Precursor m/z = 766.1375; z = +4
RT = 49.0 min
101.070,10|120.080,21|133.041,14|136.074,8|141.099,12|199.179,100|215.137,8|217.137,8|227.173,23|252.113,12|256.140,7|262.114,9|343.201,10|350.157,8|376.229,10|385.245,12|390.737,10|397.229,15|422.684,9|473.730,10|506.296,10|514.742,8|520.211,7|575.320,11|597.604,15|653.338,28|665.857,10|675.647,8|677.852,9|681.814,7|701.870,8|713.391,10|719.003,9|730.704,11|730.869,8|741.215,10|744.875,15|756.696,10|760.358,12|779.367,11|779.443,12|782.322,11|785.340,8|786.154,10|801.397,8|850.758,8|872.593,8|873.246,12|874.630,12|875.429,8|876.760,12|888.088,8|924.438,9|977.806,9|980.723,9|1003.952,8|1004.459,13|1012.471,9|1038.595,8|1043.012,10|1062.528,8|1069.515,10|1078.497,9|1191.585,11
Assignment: ILSSPWIQIC(cam)NNFSPIIDYFPGTHNK, fairly high, 90%
Modified residues: carbamidomethylation on C10
Molecular formula: C142H209N35O39S
Monoisotopic mass: 3060.5168 Da
Share of listed intensity explained: 40%
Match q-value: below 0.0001
Protein match: Cytochrome P450 2C9 (CYP2C9, P11712)
Species: Homo sapiens
Measured neutral mass: 3060.521 Da
Order not fixed by the main ion series: S3-I9, C10-N11, N12-F13, S14-I16, D18-F20, P21-K26
Fragment matches: {"101.07": "imm(Q)", "120.08": "imm(F)", "133.04": "imm(C(cam))", "136.07": "imm(Y)", "199.18": "a2", "227.17": "b2", "473.73": "y8-NH3 2+", "653.34": "y6", "744.88": "y13 2+", "779.44": "b7-H2O", "875.43": "y15 2+", "1003.95": "y17-NH3 2+", "1004.46": "y17-NH3 2+ isotope", "1012.47": "y17 2+", "1038.60": "b9", "1078.50": "y9", "1191.59": "y10"}

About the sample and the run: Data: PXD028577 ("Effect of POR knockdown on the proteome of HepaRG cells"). Species sampled: Homo sapiens. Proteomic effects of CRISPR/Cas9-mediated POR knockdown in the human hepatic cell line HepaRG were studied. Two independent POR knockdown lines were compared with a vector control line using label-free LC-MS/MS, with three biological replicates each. The peptides result from digestion with trypsin. The measurements were made on 6550 iFunnel Q-TOF LC/MS.